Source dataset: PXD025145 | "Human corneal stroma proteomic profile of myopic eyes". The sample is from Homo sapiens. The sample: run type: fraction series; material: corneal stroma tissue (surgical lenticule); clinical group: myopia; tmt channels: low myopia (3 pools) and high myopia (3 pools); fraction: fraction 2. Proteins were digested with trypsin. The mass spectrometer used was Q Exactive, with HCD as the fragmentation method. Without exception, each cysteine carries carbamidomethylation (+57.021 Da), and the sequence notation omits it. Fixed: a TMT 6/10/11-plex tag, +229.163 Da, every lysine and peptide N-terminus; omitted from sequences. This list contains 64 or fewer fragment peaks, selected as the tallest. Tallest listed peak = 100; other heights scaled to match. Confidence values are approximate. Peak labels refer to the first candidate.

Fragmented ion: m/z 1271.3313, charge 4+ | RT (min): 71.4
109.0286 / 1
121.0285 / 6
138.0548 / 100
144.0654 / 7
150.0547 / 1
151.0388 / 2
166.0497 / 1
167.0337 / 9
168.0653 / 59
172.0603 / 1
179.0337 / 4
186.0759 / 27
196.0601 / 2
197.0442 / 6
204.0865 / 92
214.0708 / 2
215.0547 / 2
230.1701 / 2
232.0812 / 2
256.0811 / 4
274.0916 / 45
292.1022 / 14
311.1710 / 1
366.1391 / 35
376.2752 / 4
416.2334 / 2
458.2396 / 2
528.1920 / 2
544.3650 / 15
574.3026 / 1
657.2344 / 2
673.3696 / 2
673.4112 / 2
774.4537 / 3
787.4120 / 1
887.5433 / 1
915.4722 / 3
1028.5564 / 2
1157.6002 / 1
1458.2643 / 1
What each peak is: no ion series assigned
Proposed peptide: no peptide assigned
Neutral mass: 5081.296 Da